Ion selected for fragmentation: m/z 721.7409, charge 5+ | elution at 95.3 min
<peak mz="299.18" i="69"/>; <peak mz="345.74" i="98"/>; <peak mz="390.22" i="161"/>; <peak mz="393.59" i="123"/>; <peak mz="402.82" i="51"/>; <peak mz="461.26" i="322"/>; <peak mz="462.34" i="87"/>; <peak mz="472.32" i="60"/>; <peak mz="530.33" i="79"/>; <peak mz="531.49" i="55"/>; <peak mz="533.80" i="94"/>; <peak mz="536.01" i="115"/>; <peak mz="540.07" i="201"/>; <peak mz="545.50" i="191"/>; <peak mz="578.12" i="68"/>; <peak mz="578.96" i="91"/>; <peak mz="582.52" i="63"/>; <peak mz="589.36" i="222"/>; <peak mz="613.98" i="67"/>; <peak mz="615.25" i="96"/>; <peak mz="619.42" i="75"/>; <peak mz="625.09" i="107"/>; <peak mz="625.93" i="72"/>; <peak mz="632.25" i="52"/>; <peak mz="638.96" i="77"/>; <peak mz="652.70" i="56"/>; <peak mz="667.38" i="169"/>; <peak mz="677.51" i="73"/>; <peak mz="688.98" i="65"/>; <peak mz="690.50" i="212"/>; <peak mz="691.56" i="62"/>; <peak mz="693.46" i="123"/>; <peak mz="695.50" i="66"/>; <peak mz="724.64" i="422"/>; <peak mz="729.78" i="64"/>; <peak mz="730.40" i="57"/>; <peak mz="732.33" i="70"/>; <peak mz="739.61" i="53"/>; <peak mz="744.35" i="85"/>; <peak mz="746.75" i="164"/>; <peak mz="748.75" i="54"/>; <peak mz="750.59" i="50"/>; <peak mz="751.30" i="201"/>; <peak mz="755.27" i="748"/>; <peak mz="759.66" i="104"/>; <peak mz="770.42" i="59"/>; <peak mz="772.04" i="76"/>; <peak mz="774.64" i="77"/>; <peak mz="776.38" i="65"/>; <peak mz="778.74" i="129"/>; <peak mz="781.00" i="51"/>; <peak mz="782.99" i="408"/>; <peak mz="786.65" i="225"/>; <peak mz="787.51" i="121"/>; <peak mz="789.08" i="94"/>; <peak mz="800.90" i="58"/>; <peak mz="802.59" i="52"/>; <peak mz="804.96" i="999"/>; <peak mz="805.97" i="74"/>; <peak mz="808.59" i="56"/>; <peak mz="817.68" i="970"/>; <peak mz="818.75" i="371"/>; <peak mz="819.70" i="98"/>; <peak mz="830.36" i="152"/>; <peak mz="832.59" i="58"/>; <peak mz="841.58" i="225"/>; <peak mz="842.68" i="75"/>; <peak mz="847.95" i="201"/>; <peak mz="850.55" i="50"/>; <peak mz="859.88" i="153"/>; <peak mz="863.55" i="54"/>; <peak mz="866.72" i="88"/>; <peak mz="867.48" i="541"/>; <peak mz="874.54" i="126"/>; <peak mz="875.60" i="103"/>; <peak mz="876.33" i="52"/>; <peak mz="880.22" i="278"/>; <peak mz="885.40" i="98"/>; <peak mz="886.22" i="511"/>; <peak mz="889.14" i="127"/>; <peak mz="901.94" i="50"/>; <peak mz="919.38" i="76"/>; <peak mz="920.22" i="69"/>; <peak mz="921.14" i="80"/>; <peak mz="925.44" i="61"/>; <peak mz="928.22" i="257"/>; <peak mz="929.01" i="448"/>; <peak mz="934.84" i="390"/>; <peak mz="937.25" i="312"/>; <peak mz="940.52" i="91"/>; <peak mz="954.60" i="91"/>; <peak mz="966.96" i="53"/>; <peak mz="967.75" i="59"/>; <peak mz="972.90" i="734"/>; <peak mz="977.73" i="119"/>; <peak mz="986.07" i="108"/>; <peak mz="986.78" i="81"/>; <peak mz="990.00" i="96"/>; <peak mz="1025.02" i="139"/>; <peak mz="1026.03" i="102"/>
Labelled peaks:
390.22 → y3 +TNR
461.26 → y4 +A
589.36 → y5 +Q
690.50 → y6 +T
345.74 → y6++
937.25 → y16++
986.78 → y17++ +V
667.38 → b12++
724.64 → b13++ +N
817.68 → b14++ +W
1025.02 → b18++
934.84 → b24+++
972.90 → b25+++ +N
462.34 → y4 iso1
691.56 → y6 iso1
Assignment: HGLDNYRGYSLGNWVC(pam)AAKFESNFNTQATNR
Confidence in the match: 35%
Precursor neutral mass: 3603.668 Da

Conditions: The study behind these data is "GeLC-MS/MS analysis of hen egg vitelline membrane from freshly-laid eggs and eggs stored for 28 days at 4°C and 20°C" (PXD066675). The sample derives from Gallus gallus. Conditions of this sample: strain: Lohmann Tradition laying hens; material: egg vitelline membrane; time: 0 days (freshly laid); treatment: none (freshly laid). The protein sample was treated with trypsin for digestion. MS used: LTQ Orbitrap Velos. Fragment tolerance: 0.5 m/z.